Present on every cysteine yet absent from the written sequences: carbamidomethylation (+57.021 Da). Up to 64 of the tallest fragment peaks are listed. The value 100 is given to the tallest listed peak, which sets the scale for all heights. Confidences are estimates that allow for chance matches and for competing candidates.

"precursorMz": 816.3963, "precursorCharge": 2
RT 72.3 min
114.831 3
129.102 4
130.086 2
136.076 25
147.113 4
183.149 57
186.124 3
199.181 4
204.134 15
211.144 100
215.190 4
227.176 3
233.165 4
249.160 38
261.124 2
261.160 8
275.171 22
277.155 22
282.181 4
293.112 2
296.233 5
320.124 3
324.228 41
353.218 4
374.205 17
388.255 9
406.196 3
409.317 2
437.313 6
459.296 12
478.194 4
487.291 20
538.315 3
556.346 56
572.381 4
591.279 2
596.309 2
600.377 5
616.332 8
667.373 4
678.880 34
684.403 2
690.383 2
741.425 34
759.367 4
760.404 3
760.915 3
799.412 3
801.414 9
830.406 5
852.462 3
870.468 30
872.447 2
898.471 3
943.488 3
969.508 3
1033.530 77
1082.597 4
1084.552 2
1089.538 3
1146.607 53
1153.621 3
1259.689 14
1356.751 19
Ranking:
#1 DFGVEWVITGHSER [65%]
#2 GGRRLEDSGGGGSNAGGK [10%]
The fragments do not clearly separate these candidates.
Neutral mass: 1630.778 Da
Peak annotations (first sequence): b3 = 320.124 | y7 = 799.412 | y8 = 898.471 | y9 = 1084.552
Likely co-fragmented peptide: LYPLIYEGQPALAGK [z=2] - y1 = 147.113 | y2 = 204.134 | y3 = 275.171 | b2 = 277.155 | b3 = 374.205 | y4 = 388.255 | y5 = 459.296 | b4 = 487.291 | y6 = 556.346 | b5 = 600.377 | y7 = 684.403 | y8 = 741.425 | y9 = 870.468 | y10 = 1033.530 | y13 = 1356.751

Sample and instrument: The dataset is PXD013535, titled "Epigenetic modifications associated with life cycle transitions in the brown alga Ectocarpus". The biological material was derived from Ectocarpus siliculosus. Sample conditions: strain: Ec32; material: histones from isolated nuclei; extract: acid-extracted histones, SDS-PAGE gel band, protease digest. Digestion protease: trypsin. Fragment spectra were generated by HCD and measured on Q Exactive HF-X.